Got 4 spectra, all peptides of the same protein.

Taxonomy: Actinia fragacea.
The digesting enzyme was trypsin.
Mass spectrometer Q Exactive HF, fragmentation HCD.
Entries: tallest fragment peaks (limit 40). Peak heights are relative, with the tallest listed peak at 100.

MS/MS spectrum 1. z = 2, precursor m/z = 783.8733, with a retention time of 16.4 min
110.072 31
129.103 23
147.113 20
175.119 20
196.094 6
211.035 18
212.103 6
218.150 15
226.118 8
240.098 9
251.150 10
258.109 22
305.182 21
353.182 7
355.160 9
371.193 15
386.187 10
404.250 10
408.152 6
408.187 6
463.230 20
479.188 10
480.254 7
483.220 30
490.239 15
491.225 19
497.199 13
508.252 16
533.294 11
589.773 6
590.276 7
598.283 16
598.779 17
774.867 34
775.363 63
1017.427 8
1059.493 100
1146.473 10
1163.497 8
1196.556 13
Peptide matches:
#1 QEIHPENADEVSAK (prob. 99%)
Peak assignments: {"110.072": "imm. H", "129.103": "y1-H2O", "147.113": "y1", "218.150": "y2", "240.098": "b2-H2O", "251.150": "int. IH", "258.109": "b2", "305.182": "y3", "353.182": "b3-H2O", "371.193": "b3", "404.250": "y4", "480.254": "a4", "490.239": "b4-H2O", "491.225": "b4-NH3", "508.252": "b4", "533.294": "y5", "589.773": "y11-H2O^2+", "590.276": "y11-H2O^2+ iso1", "598.779": "y11^2+", "774.867": "precursor-H2O^2+", "775.363": "precursor-NH3^2+", "1017.427": "b9-NH3", "1059.493": "y10", "1146.473": "b10-NH3", "1163.497": "b10", "1196.556": "y11"}

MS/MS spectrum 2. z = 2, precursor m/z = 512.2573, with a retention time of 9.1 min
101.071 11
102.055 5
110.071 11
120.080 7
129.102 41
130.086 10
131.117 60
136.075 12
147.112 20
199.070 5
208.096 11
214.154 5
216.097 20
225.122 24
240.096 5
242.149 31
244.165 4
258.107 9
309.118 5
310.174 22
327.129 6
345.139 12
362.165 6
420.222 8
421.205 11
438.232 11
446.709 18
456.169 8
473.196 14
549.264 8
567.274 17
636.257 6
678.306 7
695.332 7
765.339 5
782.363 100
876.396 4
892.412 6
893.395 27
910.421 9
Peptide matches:
#1 LQSQEQYK (prob. 99%)
Peak assignments: {"101.071": "imm. Q", "102.055": "imm. E", "129.102": "y1-H2O", "130.086": "y1-NH3", "136.075": "imm. Y", "147.112": "y1", "214.154": "a2", "216.097": "int. QS", "225.122": "b2-NH3", "240.096": "int. QE-H2O", "242.149": "b2", "258.107": "int. QE", "310.174": "y2", "327.129": "int. SQE-H2O", "345.139": "int. SQE", "420.222": "y3-H2O", "421.205": "y3-NH3", "438.232": "y3", "446.709": "y7-H2O^2+", "473.196": "int. QSQE", "549.264": "y4-H2O", "567.274": "y4", "678.306": "y5-NH3", "695.332": "y5", "765.339": "y6-NH3", "782.363": "y6", "892.412": "y7-H2O", "893.395": "y7-NH3", "910.421": "y7"}

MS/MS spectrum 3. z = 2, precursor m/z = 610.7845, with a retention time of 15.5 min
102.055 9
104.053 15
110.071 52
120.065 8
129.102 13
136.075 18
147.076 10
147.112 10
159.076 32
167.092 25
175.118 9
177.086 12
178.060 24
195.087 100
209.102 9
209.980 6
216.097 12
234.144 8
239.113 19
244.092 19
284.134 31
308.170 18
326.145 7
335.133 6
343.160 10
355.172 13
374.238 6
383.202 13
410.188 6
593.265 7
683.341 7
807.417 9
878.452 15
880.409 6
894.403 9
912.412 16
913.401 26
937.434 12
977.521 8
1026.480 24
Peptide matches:
#1 GHLDDSLQAHQ (prob. 99%)
Peak assignments: {"110.071": "imm. H", "147.076": "y1", "167.092": "a2", "195.087": "b2", "209.102": "int. AH", "284.134": "y2", "308.170": "b3", "355.172": "y3", "683.341": "y6", "913.401": "y8", "937.434": "b9", "1026.480": "y9"}

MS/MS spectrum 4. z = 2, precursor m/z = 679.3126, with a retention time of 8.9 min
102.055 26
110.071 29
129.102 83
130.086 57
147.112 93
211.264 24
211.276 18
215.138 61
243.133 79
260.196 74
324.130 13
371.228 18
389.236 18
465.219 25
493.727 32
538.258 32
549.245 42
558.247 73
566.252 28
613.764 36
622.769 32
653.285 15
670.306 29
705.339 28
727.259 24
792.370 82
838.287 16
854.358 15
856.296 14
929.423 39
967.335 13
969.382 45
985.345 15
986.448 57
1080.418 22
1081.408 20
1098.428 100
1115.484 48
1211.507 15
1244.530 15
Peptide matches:
#1 IEEGHSNSDEIK (prob. 99%)
Peak assignments: {"102.055": "imm. E", "110.071": "imm. H", "129.102": "y1-H2O", "130.086": "y1-NH3", "147.112": "y1", "215.138": "a2", "243.133": "b2", "260.196": "y2", "324.130": "int. EGH", "371.228": "y3-H2O", "389.236": "y3", "465.219": "y8^2+", "493.727": "y9^2+", "538.258": "a5", "549.245": "y10-H2O^2+", "558.247": "y10^2+", "566.252": "b5", "613.764": "y11-H2O^2+", "622.769": "y11^2+", "653.285": "b6", "670.306": "precursor-H2O^2+", "705.339": "y6", "792.370": "y7", "854.358": "b8", "929.423": "y8", "969.382": "b9", "986.448": "y9", "1080.418": "b10-H2O", "1081.408": "b10-NH3", "1098.428": "b10", "1115.484": "y10", "1211.507": "b11", "1244.530": "y11"}

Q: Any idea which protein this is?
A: Spectrin alpha chain, non-erythrocytic 1-like (LOC116308157, A0A6P8J9G7, Actinia tenebrosa).